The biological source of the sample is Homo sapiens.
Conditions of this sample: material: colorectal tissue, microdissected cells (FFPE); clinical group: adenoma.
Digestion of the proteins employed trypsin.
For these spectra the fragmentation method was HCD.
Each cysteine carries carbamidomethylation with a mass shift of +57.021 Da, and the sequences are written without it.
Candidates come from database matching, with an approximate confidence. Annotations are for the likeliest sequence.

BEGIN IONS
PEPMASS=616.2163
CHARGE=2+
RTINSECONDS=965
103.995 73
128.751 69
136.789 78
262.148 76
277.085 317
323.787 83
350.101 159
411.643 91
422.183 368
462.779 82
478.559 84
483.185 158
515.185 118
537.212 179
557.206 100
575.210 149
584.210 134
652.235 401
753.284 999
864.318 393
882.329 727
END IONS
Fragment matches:
262.15: y2
277.09: int. M(ox)E
350.10: b3
422.18: y3
483.19: y8-CH4SO++
515.19: y8++
537.21: y4
652.24: y5
753.28: y6
864.32: y7-H2O
882.33: y7
Candidates: {"DSM(ox)ETDDCSR": "99%"}
PTMs: oxidation on M3 | Formula: C43H70N14O24S2 | Calculated monoisotopic mass: 1230.4129 Da | Matched intensity: 80% | Order not fixed by the main ion series: D1-S2, S9-R10